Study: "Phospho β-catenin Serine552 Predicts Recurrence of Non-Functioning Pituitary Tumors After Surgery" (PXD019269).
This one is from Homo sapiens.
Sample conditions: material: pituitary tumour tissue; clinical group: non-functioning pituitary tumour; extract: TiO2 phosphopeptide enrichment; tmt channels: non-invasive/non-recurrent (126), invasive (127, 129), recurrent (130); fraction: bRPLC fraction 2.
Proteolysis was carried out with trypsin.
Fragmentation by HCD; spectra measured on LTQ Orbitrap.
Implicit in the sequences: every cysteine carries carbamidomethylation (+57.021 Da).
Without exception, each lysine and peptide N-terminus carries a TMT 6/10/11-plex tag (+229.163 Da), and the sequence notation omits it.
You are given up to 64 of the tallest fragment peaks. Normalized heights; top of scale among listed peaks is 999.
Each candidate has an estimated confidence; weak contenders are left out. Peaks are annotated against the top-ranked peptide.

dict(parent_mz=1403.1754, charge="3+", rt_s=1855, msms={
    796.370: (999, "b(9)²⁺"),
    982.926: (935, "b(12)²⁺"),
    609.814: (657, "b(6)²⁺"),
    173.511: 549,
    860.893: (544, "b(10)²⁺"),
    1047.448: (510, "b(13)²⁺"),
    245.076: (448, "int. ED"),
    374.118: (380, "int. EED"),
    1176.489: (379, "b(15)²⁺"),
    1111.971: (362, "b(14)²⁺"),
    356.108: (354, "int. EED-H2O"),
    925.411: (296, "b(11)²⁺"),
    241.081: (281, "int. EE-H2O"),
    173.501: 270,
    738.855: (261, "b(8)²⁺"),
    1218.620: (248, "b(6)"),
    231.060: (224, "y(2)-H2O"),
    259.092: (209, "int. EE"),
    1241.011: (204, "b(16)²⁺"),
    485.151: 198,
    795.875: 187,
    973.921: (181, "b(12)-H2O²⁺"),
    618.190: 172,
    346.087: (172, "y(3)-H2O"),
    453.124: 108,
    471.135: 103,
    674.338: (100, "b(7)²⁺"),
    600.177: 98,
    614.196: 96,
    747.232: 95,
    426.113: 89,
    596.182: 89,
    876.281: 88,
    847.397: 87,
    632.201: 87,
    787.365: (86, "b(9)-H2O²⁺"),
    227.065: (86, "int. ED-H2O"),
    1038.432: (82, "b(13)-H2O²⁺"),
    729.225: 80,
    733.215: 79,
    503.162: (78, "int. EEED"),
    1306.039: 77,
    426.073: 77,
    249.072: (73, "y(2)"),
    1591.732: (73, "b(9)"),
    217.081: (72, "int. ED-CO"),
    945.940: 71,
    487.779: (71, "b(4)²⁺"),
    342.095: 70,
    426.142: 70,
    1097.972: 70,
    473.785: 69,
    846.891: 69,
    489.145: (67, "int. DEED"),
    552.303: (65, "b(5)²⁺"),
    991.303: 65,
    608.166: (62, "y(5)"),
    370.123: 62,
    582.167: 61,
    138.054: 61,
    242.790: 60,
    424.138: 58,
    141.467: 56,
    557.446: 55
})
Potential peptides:
* KEEEEDEEDEEDEEEEEDEEDEDEEEDDDD [0.99]
Modifications: only the fixed ones | Theoretical neutral mass: 4206.5101 Da | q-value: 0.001 | Species: Homo sapiens | Stretches of unproven order: K1-E4, E17-E25, E26-D28